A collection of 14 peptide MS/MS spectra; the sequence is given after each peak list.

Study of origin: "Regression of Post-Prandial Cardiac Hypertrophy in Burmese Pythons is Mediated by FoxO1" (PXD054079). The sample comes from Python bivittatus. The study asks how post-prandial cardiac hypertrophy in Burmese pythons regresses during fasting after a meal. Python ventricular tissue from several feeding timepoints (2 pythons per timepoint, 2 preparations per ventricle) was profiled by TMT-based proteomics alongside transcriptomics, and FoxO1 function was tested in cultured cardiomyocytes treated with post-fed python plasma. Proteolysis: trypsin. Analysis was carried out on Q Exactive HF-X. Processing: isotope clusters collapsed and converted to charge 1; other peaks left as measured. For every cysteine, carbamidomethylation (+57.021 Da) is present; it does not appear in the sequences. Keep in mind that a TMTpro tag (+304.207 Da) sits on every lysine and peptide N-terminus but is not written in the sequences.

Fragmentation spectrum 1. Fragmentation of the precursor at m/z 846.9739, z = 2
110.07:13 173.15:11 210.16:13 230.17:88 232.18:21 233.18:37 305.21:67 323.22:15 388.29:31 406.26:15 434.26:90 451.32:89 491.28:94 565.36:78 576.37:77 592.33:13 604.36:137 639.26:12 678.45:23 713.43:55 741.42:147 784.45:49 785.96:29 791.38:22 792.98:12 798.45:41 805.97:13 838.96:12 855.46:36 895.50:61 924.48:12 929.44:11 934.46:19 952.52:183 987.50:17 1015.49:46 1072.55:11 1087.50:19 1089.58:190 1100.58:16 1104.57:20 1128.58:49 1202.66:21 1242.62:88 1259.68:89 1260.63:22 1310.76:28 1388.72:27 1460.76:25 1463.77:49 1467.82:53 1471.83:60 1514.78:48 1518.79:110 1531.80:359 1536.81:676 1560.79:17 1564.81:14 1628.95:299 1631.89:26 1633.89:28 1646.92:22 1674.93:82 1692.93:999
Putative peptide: EGIHGGCINK (confident, 99%)
What each peak is: 451.32 [y1]; 565.36 [y2]; 678.45 [y3]; 895.50 [y5]; 952.52 [y6]; 1089.58 [y7]; 1202.66 [y8]; 1259.68 [y9]; 434.26 [b1]; 491.28 [b2]; 604.36 [b3]; 741.42 [b4]; 798.45 [b5]; 855.46 [b6]; 1015.49 [b7]; 1128.58 [b8]; 1242.62 [b9]; 1072.55 [y7-NH3]; 406.26 [a1]; 576.37 [a3]; 713.43 [a4]; 987.50 [a7]; 1100.58 [a8]; 1692.93 [p]; 110.07 [immonium H]; 305.21 [whole tag]

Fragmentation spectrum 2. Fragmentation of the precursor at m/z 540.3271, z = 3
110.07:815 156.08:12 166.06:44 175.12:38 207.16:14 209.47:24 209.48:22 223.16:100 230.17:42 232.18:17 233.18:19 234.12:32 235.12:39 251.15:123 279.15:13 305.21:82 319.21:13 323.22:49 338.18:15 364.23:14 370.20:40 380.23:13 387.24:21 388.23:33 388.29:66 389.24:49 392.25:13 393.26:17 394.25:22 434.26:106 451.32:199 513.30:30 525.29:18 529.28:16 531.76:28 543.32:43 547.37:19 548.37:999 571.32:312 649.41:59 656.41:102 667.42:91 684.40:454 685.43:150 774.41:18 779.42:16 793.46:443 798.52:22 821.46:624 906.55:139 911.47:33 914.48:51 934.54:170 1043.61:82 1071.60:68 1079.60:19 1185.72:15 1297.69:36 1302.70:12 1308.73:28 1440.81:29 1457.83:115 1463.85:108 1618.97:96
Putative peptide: EHLHIHPK (confident, 99%)
What each peak is: 451.32 [y1]; 548.37 [y2]; 685.43 [y3]; 798.52 [y4]; 1185.72 [y7]; 434.26 [b1]; 571.32 [b2]; 684.40 [b3]; 821.46 [b4]; 934.54 [b5]; 1071.60 [b6]; 667.42 [y3-H2O]; 543.32 [a2]; 656.41 [a3]; 793.46 [a4]; 906.55 [a5]; 1043.61 [a6]; 1618.97 [p]; 223.16 [int. HL-CO]; 235.12 [int. HP]; 251.15 [int. HL]; 364.23 [int. LHI]; 110.07 [immonium H]; 305.21 [whole tag]

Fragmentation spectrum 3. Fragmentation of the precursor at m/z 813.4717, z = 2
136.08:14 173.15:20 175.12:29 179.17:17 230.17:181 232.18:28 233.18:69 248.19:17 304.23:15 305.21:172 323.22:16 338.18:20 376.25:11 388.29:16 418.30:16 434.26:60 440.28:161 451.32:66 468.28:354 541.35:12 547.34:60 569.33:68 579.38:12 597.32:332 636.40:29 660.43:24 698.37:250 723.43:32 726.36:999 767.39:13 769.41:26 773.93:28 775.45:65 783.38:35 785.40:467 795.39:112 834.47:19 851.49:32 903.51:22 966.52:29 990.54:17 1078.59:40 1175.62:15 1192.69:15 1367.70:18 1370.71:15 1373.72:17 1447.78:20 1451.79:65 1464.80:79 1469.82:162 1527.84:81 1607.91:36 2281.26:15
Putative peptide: ELLDQSGQK (probable, 90%)
What each peak is: 451.32 [y1]; 579.38 [y2]; 636.40 [y3]; 723.43 [y4]; 851.49 [y5]; 966.52 [y6]; 1192.69 [y8]; 434.26 [b1]; 547.34 [b2]; 660.43 [b3]; 775.45 [b4]; 903.51 [b5]; 990.54 [b6]; 1175.62 [b8]; 834.47 [y5-NH3]; 305.21 [whole tag]

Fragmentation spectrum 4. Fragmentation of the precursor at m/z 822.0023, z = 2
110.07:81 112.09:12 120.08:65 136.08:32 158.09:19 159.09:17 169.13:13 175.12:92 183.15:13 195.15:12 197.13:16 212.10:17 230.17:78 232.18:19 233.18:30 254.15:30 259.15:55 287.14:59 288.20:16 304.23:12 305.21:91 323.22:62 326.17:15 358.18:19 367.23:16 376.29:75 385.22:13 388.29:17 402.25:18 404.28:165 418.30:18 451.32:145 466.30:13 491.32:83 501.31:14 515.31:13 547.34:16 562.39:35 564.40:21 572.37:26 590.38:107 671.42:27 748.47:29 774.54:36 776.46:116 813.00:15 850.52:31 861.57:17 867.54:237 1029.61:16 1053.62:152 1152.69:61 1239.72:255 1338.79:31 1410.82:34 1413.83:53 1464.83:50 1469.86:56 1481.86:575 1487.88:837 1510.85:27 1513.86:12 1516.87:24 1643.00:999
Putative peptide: VSVWPVGLVGGLR (confident, 99%)
What each peak is: 175.12 [y1]; 288.20 [y2]; 402.25 [y4]; 501.31 [y5]; 671.42 [y7]; 867.54 [y9]; 1053.62 [y10]; 1152.69 [y11]; 1239.72 [y12]; 404.28 [b1]; 491.32 [b2]; 590.38 [b3]; 776.46 [b4]; 1029.61 [b7]; 158.09 [y1-NH3]; 385.22 [y4-NH3]; 850.52 [y9-NH3]; 572.37 [b3-H2O]; 376.29 [a1]; 562.39 [a3]; 748.47 [a4]; 813.00 [p-H2O 2+]; 1643.00 [p]; 254.15 [int. PVG]; 367.23 [int. PVGL]; 466.30 [int. PVGLV]; 112.09 [immonium R-NH3]; 159.09 [immonium W]; 305.21 [whole tag]

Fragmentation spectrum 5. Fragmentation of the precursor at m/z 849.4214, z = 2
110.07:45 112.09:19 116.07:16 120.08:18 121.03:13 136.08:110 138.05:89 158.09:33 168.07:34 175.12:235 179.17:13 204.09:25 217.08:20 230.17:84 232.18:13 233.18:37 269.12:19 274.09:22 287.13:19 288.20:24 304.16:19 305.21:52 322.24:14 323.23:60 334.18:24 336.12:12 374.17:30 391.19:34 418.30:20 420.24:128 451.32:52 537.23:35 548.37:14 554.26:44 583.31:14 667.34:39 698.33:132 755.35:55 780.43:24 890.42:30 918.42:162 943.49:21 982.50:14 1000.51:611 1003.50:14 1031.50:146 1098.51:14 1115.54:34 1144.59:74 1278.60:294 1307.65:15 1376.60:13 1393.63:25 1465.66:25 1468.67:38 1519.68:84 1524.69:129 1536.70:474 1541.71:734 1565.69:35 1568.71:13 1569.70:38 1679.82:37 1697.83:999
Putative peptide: DYDGYLLYSER (confident, 99%)
What each peak is: 175.12 [y1]; 304.16 [y2]; 391.19 [y3]; 554.26 [y4]; 667.34 [y5]; 334.18 [y5 2+]; 780.43 [y6]; 943.49 [y7]; 1000.51 [y8]; 1115.54 [y9]; 1278.60 [y10]; 420.24 [b1]; 583.31 [b2]; 698.33 [b3]; 755.35 [b4]; 918.42 [b5]; 1031.50 [b6]; 1144.59 [b7]; 1307.65 [b8]; 158.09 [y1-NH3]; 287.13 [y2-NH3]; 374.17 [y3-NH3]; 537.23 [y4-NH3]; 982.50 [y8-H2O]; 1098.51 [y9-NH3]; 890.42 [a5]; 1003.50 [a6]; 1697.83 [p]; 217.08 [int. SE]; 336.12 [int. YDG]; 112.09 [immonium R-NH3]; 136.08 [immonium Y]; 305.21 [whole tag]

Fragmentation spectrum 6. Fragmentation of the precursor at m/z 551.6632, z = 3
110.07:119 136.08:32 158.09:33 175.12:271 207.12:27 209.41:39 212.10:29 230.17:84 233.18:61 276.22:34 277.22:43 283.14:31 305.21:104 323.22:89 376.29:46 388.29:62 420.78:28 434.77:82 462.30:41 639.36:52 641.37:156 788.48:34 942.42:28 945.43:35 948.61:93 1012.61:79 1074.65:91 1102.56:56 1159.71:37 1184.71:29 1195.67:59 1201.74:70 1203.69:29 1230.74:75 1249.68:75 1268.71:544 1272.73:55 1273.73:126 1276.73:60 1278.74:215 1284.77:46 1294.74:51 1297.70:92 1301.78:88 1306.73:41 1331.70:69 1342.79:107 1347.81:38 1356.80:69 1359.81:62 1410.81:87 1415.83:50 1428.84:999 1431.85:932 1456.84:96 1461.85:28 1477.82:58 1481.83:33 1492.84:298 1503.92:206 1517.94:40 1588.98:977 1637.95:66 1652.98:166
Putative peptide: M[Oxidation]QKPNAAIR (probable, 90%)
What each peak is: 175.12 [y1]; 641.37 [y6]; 1201.74 [y8]; 1012.61 [b3]; 1294.74 [b6]; 158.09 [y1-NH3]; 1184.71 [y8-NH3]; 948.61 [b3-CH4SO]; 1159.71 [b5-CH4SO]; 1230.74 [b6-CH4SO]; 1276.73 [b6-H2O]; 639.36 [b6-NH3 2+]; 1301.78 [b7-CH4SO]; 1652.98 [p]; 305.21 [whole tag]

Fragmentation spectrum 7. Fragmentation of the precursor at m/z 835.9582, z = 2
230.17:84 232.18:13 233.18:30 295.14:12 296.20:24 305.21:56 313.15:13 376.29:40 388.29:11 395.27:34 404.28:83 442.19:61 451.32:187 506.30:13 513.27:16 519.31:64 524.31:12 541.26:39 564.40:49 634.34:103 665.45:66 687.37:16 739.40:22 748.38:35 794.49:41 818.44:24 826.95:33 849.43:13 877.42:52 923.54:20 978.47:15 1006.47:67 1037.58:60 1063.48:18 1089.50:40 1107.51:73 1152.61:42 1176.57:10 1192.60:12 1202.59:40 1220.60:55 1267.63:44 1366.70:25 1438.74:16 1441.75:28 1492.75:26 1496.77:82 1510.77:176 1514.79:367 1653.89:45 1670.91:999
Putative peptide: VDDNEETIK (confident, 99%)
What each peak is: 451.32 [y1]; 564.40 [y2]; 665.45 [y3]; 794.49 [y4]; 923.54 [y5]; 1037.58 [y6]; 1152.61 [y7]; 1267.63 [y8]; 404.28 [b1]; 519.31 [b2]; 634.34 [b3]; 748.38 [b4]; 877.42 [b5]; 1006.47 [b6]; 1107.51 [b7]; 1220.60 [b8]; 1089.50 [b7-H2O]; 1202.59 [b8-H2O]; 376.29 [a1]; 849.43 [a5]; 978.47 [a6]; 1192.60 [a8]; 826.95 [p-H2O 2+]; 1670.91 [p]; 305.21 [whole tag]

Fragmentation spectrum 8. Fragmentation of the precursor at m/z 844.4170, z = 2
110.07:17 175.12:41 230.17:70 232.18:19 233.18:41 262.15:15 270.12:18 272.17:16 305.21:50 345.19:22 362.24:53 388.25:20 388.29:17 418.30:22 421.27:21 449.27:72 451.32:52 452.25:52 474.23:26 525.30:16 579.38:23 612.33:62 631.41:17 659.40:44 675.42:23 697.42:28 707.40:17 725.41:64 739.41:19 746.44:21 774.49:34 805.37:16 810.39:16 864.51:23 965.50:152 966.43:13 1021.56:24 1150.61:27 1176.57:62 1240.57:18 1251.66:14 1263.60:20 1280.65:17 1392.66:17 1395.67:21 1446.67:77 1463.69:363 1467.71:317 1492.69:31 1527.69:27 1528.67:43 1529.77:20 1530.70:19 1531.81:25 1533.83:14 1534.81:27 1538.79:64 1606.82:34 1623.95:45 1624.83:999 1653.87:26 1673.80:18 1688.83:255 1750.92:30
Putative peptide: GSPISFQEEM[Oxidation]SR (probable, 90%)
What each peak is: 175.12 [y1]; 262.15 [y2]; 362.24 [b1]; 449.27 [b2]; 659.40 [b4]; 746.44 [b5]; 1021.56 [b7]; 1150.61 [b8]; 345.19 [y3-CH4SO]; 474.23 [y4-CH4SO]; 421.27 [a2]; 631.41 [a4]; 305.21 [whole tag]

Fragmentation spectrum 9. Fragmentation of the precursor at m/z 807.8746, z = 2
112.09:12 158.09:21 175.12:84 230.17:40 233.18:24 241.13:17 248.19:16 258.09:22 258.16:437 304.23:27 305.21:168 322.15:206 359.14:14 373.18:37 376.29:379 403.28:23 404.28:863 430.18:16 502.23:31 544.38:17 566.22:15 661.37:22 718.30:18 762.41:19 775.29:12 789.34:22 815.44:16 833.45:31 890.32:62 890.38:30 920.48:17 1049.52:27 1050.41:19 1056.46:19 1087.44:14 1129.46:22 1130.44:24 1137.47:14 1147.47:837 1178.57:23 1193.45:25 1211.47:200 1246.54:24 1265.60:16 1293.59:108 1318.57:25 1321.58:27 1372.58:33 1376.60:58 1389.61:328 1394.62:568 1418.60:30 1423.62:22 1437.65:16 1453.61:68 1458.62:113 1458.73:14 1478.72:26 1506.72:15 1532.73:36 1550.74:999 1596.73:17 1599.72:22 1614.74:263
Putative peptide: VPCTASEEDM[Oxidation]R (confident, 99%)
What each peak is: 175.12 [y1]; 322.15 [y2]; 566.22 [y4]; 1211.47 [y10]; 404.28 [b1]; 661.37 [b3]; 762.41 [b4]; 833.45 [b5]; 920.48 [b6]; 1049.52 [b7]; 1178.57 [b8]; 1293.59 [b9]; 158.09 [y1-NH3]; 258.16 [y2-CH4SO]; 373.18 [y3-CH4SO]; 502.23 [y4-CH4SO]; 718.30 [y6-CH4SO]; 789.34 [y7-CH4SO]; 890.38 [y8-CH4SO]; 1050.41 [y9-CH4SO]; 1147.47 [y10-CH4SO]; 1193.45 [y10-H2O]; 815.44 [b5-H2O]; 376.29 [a1]; 1265.60 [a9]; 1614.74 [p]; 359.14 [int. PCT]; 430.18 [int. PCTA]; 112.09 [immonium R-NH3]; 305.21 [whole tag]

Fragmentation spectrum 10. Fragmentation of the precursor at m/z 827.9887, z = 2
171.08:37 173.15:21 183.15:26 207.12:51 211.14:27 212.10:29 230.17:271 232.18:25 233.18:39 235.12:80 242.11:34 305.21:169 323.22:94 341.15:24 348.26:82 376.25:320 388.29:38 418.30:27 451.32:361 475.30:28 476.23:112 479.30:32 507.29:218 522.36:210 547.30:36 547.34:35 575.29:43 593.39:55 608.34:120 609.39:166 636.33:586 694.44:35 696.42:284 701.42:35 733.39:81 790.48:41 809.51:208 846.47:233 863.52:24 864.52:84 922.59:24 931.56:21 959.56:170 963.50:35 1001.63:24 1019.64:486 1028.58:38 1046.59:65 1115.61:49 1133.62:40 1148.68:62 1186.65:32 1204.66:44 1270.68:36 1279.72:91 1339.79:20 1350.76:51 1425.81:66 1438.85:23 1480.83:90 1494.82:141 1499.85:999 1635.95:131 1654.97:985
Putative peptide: AMEPILSSAK (confident, 99%)
What each peak is: 451.32 [y1]; 522.36 [y2]; 609.39 [y3]; 696.42 [y4]; 809.51 [y5]; 922.59 [y6]; 1019.64 [y7]; 1148.68 [y8]; 1279.72 [y9]; 376.25 [b1]; 507.29 [b2]; 636.33 [b3]; 733.39 [b4]; 846.47 [b5]; 959.56 [b6]; 1046.59 [b7]; 1133.62 [b8]; 1204.66 [b9]; 1001.63 [y7-H2O]; 1028.58 [b7-H2O]; 1115.61 [b8-H2O]; 1186.65 [b9-H2O]; 348.26 [a1]; 479.30 [a2]; 608.34 [a3]; 931.56 [a6]; 1654.97 [p]; 183.15 [int. PI-CO]; 211.14 [int. PI]; 305.21 [whole tag]

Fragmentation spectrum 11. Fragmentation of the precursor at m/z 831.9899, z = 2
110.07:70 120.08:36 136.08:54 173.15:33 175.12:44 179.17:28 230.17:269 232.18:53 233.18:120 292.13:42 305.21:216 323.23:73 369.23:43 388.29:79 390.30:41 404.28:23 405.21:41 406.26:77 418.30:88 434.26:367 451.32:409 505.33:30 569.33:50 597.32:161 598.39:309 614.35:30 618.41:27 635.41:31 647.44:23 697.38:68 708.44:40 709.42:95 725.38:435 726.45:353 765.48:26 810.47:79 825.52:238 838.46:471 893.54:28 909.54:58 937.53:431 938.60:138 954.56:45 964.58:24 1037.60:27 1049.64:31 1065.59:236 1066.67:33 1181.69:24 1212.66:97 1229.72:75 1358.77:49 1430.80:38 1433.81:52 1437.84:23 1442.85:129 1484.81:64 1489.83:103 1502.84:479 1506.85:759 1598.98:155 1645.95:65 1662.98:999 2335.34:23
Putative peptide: EYQLVQFK (confident, 99%)
What each peak is: 451.32 [y1]; 598.39 [y2]; 726.45 [y3]; 825.52 [y4]; 938.60 [y5]; 1229.72 [y7]; 434.26 [b1]; 597.32 [b2]; 725.38 [b3]; 838.46 [b4]; 937.53 [b5]; 1065.59 [b6]; 1212.66 [b7]; 708.44 [y3-H2O]; 709.42 [y3-NH3]; 1049.64 [y6-NH3]; 406.26 [a1]; 569.33 [a2]; 697.38 [a3]; 810.47 [a4]; 909.54 [a5]; 1037.60 [a6]; 1662.98 [p]; 292.13 [int. YQ]; 405.21 [int. YQL]; 120.08 [immonium F]; 136.08 [immonium Y]; 305.21 [whole tag]

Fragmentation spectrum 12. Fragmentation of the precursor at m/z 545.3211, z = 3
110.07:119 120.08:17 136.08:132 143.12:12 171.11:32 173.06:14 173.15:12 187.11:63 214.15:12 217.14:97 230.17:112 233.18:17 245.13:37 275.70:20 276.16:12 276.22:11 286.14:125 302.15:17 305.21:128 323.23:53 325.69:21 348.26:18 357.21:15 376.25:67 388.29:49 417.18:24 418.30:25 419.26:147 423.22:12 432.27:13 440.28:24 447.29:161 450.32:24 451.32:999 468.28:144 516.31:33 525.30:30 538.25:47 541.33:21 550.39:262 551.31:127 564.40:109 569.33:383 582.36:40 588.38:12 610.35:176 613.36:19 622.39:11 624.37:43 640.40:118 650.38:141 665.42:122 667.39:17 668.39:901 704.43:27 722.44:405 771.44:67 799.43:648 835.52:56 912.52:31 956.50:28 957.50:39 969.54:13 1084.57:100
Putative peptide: YTVMLGDVK (confident, 99%)
What each peak is: 451.32 [y1]; 550.39 [y2]; 275.70 [y2 2+]; 665.42 [y3]; 722.44 [y4]; 835.52 [y5]; 468.28 [b1]; 569.33 [b2]; 668.39 [b3]; 799.43 [b4]; 912.52 [b5]; 969.54 [b6]; 1084.57 [b7]; 704.43 [y4-H2O]; 551.31 [b2-H2O]; 650.38 [b3-H2O]; 440.28 [a1]; 541.33 [a2]; 640.40 [a3]; 771.44 [a4]; 143.12 [int. LG-CO]; 171.11 [int. LG]; 173.06 [int. GD]; 217.14 [int. ML-CO]; 245.13 [int. ML]; 286.14 [int. LGD]; 302.15 [int. MLG]; 417.18 [int. MLGD]; 136.08 [immonium Y]; 305.21 [whole tag]

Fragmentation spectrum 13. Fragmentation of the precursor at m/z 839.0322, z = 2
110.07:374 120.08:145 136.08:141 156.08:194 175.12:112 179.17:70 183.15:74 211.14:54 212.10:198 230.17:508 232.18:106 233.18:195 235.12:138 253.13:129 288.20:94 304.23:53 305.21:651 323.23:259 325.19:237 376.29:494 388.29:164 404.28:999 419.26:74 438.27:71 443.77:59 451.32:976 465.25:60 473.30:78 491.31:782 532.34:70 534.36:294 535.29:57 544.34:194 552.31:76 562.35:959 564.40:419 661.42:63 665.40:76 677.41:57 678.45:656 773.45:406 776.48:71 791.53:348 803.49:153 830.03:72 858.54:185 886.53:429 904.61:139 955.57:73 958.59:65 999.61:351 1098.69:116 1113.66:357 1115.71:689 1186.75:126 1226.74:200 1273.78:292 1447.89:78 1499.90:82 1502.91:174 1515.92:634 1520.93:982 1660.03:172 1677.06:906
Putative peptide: VSAPNLLNLK (confident, 99%)
What each peak is: 451.32 [y1]; 564.40 [y2]; 678.45 [y3]; 791.53 [y4]; 904.61 [y5]; 1115.71 [y7]; 1186.75 [y8]; 1273.78 [y9]; 404.28 [b1]; 491.31 [b2]; 562.35 [b3]; 773.45 [b5]; 886.53 [b6]; 999.61 [b7]; 1113.66 [b8]; 1226.74 [b9]; 661.42 [y3-NH3]; 1098.69 [y7-NH3]; 473.30 [b2-H2O]; 544.34 [b3-H2O]; 376.29 [a1]; 534.36 [a3]; 858.54 [a6]; 830.03 [p-H2O 2+]; 1677.06 [p]; 212.10 [int. PN]; 325.19 [int. PNL]; 438.27 [int. PNLL]; 552.31 [int. PNLLN]; 665.40 [int. PNLLNL]; 305.21 [whole tag]

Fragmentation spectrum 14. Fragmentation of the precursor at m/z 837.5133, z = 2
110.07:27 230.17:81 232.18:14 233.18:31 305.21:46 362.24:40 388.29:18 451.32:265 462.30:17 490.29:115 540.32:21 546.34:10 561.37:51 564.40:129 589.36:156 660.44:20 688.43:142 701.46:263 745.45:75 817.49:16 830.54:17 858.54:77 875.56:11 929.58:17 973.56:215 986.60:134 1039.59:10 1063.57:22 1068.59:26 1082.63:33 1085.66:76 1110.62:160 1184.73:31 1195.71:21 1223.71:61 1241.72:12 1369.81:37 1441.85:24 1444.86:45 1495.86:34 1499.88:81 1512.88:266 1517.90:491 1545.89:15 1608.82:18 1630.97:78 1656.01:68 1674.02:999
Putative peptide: GQVVGIDHIK (confident, 99%)
What each peak is: 451.32 [y1]; 564.40 [y2]; 701.46 [y3]; 929.58 [y5]; 986.60 [y6]; 1085.66 [y7]; 1184.73 [y8]; 362.24 [b1]; 490.29 [b2]; 589.36 [b3]; 688.43 [b4]; 745.45 [b5]; 858.54 [b6]; 973.56 [b7]; 1110.62 [b8]; 1223.71 [b9]; 462.30 [a2]; 561.37 [a3]; 660.44 [a4]; 830.54 [a6]; 1082.63 [a8]; 1195.71 [a9]; 1674.02 [p]; 110.07 [immonium H]; 305.21 [whole tag]